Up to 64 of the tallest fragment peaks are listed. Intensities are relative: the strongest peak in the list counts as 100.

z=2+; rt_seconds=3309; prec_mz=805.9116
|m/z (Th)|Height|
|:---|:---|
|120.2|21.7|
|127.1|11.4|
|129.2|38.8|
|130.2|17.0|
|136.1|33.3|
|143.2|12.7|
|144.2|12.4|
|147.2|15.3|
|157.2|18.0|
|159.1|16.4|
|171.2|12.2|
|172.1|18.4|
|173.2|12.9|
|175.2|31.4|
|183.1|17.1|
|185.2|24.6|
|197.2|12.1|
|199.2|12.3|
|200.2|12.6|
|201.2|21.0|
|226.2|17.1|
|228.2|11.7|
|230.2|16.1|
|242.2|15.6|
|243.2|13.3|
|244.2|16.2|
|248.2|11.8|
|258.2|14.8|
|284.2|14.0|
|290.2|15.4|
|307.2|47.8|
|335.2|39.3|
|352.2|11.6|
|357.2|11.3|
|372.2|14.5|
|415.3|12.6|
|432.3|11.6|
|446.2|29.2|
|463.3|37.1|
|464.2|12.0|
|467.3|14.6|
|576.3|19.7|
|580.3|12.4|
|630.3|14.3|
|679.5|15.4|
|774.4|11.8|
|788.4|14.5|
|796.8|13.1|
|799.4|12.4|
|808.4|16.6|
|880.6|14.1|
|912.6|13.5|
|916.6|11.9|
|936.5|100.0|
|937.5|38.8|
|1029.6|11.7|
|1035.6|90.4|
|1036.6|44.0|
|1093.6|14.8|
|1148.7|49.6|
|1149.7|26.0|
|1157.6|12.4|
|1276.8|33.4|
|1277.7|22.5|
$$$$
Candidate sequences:
* [+57.0215]-NYQIVGAEVIYER: probable, 90%
Calculated mass: 1609.8100 Da
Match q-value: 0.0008
Protein's organism: Exaiptasia diaphana
Precursor neutral mass: 1609.809 Da
Residues the ladder does not order: G6-A7, Y11-E12
Peak assignments: [(136.1, "imm(Y)"), (157.2, "y1-H2O"), (172.1, "b1"), (175.2, "y1"), (307.2, "a2"), (335.2, "b2"), (446.2, "b3-NH3"), (463.3, "b3"), (464.2, "b3 M+1"), (467.3, "y3"), (576.3, "b4"), (580.3, "y4"), (679.5, "y5"), (796.8, "precursor-H2O^2"), (808.4, "y6"), (936.5, "y8"), (937.5, "y8 M+1"), (1035.6, "y9"), (1036.6, "y9 M+1"), (1148.7, "y10"), (1149.7, "y10 M+1"), (1276.8, "y11"), (1277.7, "y11 M+1")]

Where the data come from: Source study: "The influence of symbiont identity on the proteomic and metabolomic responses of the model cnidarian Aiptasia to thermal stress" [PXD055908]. Sample from Exaiptasia diaphana. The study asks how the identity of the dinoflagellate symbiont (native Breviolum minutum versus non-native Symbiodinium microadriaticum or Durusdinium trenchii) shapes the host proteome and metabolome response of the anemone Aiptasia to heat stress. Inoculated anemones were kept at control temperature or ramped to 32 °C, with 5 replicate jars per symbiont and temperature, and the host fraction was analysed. Proteins were subjected to digestion with trypsin. Tandem mass spectra were obtained on Orbitrap Fusion Lumos by means of HCD fragmentation. Fragments were measured at unit resolution, so match them within 0.5 m/z.